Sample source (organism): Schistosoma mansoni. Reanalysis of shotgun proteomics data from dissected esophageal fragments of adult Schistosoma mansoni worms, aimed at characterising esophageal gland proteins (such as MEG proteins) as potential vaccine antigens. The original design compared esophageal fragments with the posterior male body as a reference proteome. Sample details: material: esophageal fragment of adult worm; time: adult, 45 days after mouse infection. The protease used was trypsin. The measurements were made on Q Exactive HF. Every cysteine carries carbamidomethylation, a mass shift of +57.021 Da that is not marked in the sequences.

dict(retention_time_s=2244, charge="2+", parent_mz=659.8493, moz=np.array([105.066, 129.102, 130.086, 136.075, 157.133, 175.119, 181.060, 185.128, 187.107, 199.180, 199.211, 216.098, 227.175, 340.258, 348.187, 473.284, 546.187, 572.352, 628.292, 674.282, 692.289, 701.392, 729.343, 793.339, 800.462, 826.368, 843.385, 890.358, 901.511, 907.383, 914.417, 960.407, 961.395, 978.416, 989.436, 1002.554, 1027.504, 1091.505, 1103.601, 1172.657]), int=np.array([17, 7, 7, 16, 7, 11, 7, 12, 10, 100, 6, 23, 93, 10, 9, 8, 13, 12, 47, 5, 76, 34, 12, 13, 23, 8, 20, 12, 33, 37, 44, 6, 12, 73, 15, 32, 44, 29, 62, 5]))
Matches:
- SQTTTVEVNLAR: secure
Mods: none
Calculated monoisotopic mass: 1317.6888 Da
Share of listed intensity explained: 25%
Backbone bonds with an ion: 8 of 11
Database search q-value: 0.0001
Species: Schistosoma mansoni
Precursor neutral mass: 1317.684 Da
Peak identities: y1 at 175.12, b2 at 216.10, y4 at 473.28, y5 at 572.35, y6 at 701.39, b7-H2O at 729.34, y7 at 800.46, y8 at 901.51, y9 at 1002.55, y10 at 1103.60